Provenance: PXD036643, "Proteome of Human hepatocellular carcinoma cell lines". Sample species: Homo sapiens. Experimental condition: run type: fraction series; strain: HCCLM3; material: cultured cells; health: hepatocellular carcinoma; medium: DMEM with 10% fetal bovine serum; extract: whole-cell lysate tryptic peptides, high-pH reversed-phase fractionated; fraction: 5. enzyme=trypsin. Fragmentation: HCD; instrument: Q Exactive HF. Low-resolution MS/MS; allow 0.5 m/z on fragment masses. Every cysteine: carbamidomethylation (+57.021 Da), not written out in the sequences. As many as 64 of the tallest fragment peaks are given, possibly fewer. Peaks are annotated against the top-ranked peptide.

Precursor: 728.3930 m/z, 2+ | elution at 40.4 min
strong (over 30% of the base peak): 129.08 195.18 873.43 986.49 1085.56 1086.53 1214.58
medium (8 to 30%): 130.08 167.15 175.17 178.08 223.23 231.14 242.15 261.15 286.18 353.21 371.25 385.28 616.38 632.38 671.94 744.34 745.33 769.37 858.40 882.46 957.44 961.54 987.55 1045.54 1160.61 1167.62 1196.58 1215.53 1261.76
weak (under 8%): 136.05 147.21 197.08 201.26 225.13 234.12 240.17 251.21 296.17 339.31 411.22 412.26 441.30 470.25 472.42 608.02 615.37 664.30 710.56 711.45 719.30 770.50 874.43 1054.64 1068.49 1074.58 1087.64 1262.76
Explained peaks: 129.08 (y_1-H2O) | 136.05 (Imm-Y) | 147.21 (y_1) | 225.13 (b_2-NH3) | 242.15 (b_2) | 261.15 (y_3) | 353.21 (b_3-H2O) | 371.25 (b_3) | 470.25 (b_4) | 608.02 (y_11^2) | 671.94 (y_12^2) | 719.30 (prec-H2O^2) | 873.43 (y_8) | 874.43 (y_8 isotope) | 986.49 (y_9) | 987.55 (y_9 isotope) | 1054.64 (a_9) | 1068.49 (y_10-NH3) | 1085.56 (y_10) | 1086.53 (y_10 isotope) | 1167.62 (a_10) | 1196.58 (y_11-H2O) | 1214.58 (y_11) | 1215.53 (y_11 isotope)
Leading candidate: LKEVLEYNAIGGK + a sodium ion in place of a proton (+21.982 Da) (site open)
Estimated confidence: fairly confident
Protein's organism: Homo sapiens